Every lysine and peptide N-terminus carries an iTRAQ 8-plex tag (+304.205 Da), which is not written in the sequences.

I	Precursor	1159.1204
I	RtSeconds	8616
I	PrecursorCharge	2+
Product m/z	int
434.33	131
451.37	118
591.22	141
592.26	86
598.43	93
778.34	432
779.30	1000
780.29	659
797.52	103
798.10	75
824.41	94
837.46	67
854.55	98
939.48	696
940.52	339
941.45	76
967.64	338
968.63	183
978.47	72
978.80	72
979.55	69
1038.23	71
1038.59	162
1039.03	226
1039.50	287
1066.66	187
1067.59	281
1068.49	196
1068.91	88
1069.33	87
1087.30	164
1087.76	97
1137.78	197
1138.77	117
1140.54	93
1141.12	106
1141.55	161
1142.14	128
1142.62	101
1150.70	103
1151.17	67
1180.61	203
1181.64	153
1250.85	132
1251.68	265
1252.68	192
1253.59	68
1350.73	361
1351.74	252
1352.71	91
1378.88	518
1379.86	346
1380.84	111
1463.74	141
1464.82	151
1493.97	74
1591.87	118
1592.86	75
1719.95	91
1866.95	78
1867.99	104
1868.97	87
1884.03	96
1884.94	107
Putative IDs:
1. EFNEDGALAVLQQFK: near certain
Mods: only the fixed ones | Mass error: -13.5 ppm | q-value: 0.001 | Source protein: Heterogeneous nuclear ribonucleoprotein Q (Syncrip, M0R735) | Taxon: Rattus norvegicus | Measured neutral mass: 2316.226 Da | Stretches of unproven order: F2-E4, G6-A7
Assignments: 451.37 = y1+, 598.43 = y2+, 854.55 = y4+, 967.64 = y5+, 1066.66 = y6+, 1137.78 = y7+, 1250.85 = y8+, 1378.88 = y10+, 1493.97 = y11+, 1884.03 = y14+, 434.33 = b1+, 824.41 = b4+, 939.48 = b5+, 1067.59 = b7+, 1180.61 = b8+, 1251.68 = b9+, 1350.73 = b10+, 1463.74 = b11+, 1591.87 = b12+, 1719.95 = b13+, 837.46 = y4-NH3+, 978.47 = b6-H2O+, 1039.50 = a7+, 940.52 = b5+ isotope, 968.63 = y5+ isotope, 1068.49 = b7+ isotope, 1138.77 = y7+ isotope, 1181.64 = b8+ isotope, 1252.68 = b9+ isotope, 1351.74 = b10+ isotope, 1379.86 = y10+ isotope, 1464.82 = b11+ isotope, 1592.86 = b12+ isotope, 1884.94 = y14+ isotope

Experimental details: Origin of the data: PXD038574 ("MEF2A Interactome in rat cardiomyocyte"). Sample source (organism): Rattus norvegicus. Anti-Flag magnetic bead IP, acidic elution, trypsin digestion, iTRAQ 6-plex labelling, pooled, C18 desalting and high-pH reversed-phase fractionation; nano-LC C18 on Orbitrap Fusion with SPS-MS3 quantification. Sample conditions: strain: Sprague Dawley; material: primary neonatal cardiomyocytes; treatment: anti-Flag immunoprecipitation; medium: DMEM/F12 with 10% fetal bovine serum; mixed conditions: 3 Flag-MEF2A transfected and 3 non-transfected control IPs. Protease for the digest: trypsin. MS/MS on Orbitrap Fusion, fragmentation by CID. Low-resolution MS/MS; allow 0.5 m/z on fragment masses.